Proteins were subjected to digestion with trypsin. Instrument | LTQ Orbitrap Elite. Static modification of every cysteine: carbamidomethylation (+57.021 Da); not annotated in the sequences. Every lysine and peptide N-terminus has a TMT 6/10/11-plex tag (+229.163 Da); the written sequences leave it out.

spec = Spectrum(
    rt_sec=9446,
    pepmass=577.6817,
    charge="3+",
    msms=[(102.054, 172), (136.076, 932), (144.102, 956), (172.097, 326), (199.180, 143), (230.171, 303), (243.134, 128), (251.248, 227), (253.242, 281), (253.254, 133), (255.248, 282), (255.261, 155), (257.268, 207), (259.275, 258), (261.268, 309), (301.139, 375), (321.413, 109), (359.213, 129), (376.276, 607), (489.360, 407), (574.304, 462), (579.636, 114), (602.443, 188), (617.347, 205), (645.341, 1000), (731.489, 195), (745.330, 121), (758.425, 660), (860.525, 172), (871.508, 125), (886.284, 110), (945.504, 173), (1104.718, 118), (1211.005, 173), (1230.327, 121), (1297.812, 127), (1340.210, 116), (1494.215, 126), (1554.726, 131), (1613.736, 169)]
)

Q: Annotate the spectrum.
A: y(1)+ = 376.276, y(2)+ = 489.360, y(3)+ = 602.443, y(4)+ = 731.489, y(5)+ = 860.525, b(1)+ = 359.213, b(3)+ = 574.304, b(4)+ = 645.341, b(5)+ = 758.425, b(6)+ = 871.508, a(4)+ = 617.347, E immonium = 102.054, cleaved tag = 230.171

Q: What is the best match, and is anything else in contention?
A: ENTAILEELIK
Match probability: 0.99

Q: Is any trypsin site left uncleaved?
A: Missed sites: 0.

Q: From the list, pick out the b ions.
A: b1, b3, b4, b5 and b6.